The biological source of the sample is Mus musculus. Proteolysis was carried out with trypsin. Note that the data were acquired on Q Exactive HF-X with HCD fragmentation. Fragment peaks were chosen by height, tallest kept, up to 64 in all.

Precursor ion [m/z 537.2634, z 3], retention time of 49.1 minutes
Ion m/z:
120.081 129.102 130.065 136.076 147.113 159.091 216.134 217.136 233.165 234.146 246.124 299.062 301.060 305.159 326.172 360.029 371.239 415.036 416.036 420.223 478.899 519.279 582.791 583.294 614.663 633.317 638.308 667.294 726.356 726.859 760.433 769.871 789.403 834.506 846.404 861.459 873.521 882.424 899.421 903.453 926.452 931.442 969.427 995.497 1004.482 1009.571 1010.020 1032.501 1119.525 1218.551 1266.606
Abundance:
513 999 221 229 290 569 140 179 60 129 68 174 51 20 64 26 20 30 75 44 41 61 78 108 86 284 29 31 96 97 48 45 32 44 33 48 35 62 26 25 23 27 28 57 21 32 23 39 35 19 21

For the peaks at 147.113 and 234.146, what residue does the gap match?
The spacing comes out at 87.033. That corresponds to serine (S), residue mass 87.032.

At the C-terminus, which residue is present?
Lysine [K].

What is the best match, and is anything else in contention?
ASWTSERPQFWSK [confident, 99%]

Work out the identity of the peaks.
{"y1 +K": 147.113, "y2 +S": 234.146, "y3 +W": 420.223, "y9²⁺": 582.791, "y10²⁺ +T": 633.317, "y11²⁺ +W": 726.356, "y12²⁺ +S": 769.871, "y1-H2O": 129.102, "y2-H2O": 216.134, "imm F": 120.081, "imm W": 159.091, "y9²⁺ iso1": 583.294, "y11²⁺ iso1": 726.859}

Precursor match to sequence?
Error in ppm: -0.1 (calculated m/z 537.2634).

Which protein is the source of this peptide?
ETS-related transcription factor Elf-3 (Elf3, Q3UPW2), residues 76 to 88.

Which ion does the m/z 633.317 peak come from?
The ion y10²⁺ gives the peak at m/z 633.317; it corresponds to the last 10 residues (TSERPQFWSK), charge 2+.

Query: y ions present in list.
y1, y2, y3, y9, y10, y11 and y12.